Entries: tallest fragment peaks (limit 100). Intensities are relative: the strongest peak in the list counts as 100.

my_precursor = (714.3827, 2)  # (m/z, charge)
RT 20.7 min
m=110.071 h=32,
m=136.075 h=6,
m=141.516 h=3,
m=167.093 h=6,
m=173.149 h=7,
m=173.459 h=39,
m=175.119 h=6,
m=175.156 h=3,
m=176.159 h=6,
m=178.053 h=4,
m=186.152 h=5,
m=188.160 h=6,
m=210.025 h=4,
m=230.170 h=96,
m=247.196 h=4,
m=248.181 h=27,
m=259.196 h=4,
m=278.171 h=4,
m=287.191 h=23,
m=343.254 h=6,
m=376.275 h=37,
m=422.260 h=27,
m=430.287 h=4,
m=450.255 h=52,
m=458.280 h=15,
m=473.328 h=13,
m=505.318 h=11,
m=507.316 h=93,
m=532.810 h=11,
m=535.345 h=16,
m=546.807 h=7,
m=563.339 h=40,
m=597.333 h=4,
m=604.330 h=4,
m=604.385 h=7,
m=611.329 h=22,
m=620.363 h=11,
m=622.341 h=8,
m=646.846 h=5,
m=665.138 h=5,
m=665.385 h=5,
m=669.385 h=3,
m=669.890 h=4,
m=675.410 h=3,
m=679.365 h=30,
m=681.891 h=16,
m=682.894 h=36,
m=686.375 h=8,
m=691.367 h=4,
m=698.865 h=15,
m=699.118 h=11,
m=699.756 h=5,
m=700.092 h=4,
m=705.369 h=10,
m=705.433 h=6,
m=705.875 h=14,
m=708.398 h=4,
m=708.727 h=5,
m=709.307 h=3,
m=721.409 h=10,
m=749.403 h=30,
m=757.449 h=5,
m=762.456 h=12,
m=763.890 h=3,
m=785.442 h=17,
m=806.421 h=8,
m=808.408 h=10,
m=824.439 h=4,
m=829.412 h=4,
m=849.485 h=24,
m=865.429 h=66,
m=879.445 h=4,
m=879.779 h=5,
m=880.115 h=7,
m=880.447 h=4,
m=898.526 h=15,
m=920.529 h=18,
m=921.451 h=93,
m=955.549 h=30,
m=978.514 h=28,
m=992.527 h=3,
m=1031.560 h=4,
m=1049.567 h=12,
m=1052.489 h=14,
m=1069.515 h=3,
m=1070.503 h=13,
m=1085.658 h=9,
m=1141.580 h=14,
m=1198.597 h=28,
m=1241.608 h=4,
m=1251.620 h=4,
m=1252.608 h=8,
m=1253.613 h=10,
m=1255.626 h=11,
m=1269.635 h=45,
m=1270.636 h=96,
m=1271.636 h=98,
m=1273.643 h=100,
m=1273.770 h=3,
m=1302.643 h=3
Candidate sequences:
#1 [+229.1629]-GYIGEGDMK[+229.1629]: 99%
Mass error: -1.6 ppm
Explained intensity: 42%
From protein: Acyl-coenzyme A thioesterase 8 (ACOT8, O14734)
Location: 213-221
Species: Homo sapiens
Residues whose order the peaks leave open: none
Peak identities:
imm(Y) 136.075
whole tag 230.170
a1 259.196
b1 287.191
y1 376.275
a2 422.260
b2 450.255
y2 507.316
a3 535.345
b3 563.339
y3-H2O 604.330
b4 620.363
y3 622.341
y4 679.365
prec-NH3++ 705.875
a5 721.409
b5 749.403
b6 806.421
y5 808.408
y6 865.429
b7 921.451
y7 978.514
b8 1052.489
y8 1141.580

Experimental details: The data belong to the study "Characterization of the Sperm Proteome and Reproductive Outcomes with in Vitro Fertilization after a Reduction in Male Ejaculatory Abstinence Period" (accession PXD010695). Sample from Homo sapiens. Recorded for this sample: material: sperm from semen; clinical group: normal. Proteolytic enzyme: trypsin. Acquired on Orbitrap Fusion with HCD.